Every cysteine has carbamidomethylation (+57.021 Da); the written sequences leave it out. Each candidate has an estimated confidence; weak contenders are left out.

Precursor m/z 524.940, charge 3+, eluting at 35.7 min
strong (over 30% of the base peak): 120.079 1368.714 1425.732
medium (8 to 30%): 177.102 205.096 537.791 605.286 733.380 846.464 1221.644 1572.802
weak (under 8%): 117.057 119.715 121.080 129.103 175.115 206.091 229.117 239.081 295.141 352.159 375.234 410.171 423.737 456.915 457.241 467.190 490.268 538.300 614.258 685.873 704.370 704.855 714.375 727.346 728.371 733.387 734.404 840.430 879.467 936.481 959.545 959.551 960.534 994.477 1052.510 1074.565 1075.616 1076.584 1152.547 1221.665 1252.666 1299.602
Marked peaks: [(375.234, "y3"), (490.268, "y4"), (605.286, "y5"), (733.387, "y6"), (846.464, "y7"), (423.737, "y7²⁺"), (959.551, "y8"), (1074.565, "y9"), (537.791, "y9²⁺"), (1221.644, "y10"), (1368.714, "y11"), (1425.732, "y12"), (205.096, "b2"), (352.159, "b3"), (614.258, "b5"), (727.346, "b6"), (840.430, "b7"), (704.370, "y12-H2O²⁺"), (704.855, "y12-NH3²⁺"), (177.102, "a2"), (1572.802, "p"), (229.117, "int(DI)"), (295.141, "int(FF)"), (410.171, "int(FFD)"), (467.190, "int(GFFD)"), (120.079, "Imm-F")]
ID: FGFFDILKDDTVR
Reliability: secure
PTMs: none
Cleavages seen: 10 of 12
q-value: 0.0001

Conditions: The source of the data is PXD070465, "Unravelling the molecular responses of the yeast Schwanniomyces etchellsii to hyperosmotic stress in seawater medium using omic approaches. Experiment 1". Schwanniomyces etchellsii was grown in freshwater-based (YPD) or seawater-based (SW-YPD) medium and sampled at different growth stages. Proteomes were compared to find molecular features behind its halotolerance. The sample: organism: Schwanniomyces etchellsii; strain: CECT 11406; material: yeast cells. Digestion protease: trypsin. Instrument: TripleTOF 6600+.